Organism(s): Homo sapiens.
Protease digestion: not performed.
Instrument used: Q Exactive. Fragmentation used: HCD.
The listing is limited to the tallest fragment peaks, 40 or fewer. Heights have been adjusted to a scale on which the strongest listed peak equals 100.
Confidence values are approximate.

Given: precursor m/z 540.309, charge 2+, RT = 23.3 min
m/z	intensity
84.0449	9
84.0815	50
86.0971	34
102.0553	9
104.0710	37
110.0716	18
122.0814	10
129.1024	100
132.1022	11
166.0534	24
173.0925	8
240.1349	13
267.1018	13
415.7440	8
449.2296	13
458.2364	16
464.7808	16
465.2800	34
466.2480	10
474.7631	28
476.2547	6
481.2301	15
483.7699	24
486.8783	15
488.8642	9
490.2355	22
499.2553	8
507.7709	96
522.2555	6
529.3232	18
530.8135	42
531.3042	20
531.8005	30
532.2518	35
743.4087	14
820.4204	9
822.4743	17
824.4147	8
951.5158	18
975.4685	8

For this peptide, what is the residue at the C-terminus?
Leucine or isoleucine, symbol L/I.

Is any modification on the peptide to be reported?
No, none to report.

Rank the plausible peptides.
KEFEKASKI, 0.85; KEIKSM(+15.99)SKI, 0.15

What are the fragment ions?
- 84.0449: immonium E-18
- 84.0815: immonium K-17
- 86.0971: immonium L/I
- 102.0553: immonium E
- 132.1022: y1
- 240.1349: b2-18
- 466.2480: b8-17^2
- 474.7631: b8^2
- 476.2547: internal FEKA
- 531.3042: parent-18^2
- 531.8005: parent-17^2
- 820.4204: b7
- 822.4743: y7
- 951.5158: y8

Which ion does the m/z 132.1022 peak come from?
The m/z 132.1022 peak is y1, meaning the last residue (I), charge 1+.

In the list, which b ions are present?
b7 and b8.

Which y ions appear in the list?
y1, y7 and y8.